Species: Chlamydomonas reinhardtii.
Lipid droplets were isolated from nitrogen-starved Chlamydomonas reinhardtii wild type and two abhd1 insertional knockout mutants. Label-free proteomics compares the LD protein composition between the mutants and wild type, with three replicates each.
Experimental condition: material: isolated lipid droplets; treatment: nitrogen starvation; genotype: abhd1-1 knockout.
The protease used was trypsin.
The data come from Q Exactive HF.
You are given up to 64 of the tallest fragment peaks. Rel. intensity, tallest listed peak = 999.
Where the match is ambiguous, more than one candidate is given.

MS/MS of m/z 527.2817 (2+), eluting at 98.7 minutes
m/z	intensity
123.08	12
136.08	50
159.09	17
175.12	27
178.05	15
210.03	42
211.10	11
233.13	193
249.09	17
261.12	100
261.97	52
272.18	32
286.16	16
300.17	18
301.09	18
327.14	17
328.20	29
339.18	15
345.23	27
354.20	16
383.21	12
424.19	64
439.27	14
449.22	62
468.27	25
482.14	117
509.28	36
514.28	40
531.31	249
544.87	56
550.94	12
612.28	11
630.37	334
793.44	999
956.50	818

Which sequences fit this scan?
1. PYYVWIGR | 99%

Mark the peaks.
mz,ion
175.12,y1
345.23,y3
531.31,y4
630.37,y5
793.44,y6
956.50,y7
261.12,b2
424.19,b3
328.20,y3-NH3
514.28,y4-NH3
233.13,a2
272.18,int. WI-CO
286.16,int. VW
300.17,int. WI
327.14,int. YY
449.22,int. YVW
612.28,int. YYVW
136.08,Y immonium
159.09,W immonium

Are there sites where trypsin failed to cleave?
There are none.

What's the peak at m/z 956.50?
m/z 956.50 is due to y7, that is, the last 7 residues (YYVWIGR), charge 1+.

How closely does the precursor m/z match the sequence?
m/z calculated: 527.2795. Resulting error: +4.3 ppm.

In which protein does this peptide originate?
Betaine lipid synthase (BTA1, Q6DN05), residues 262 to 269.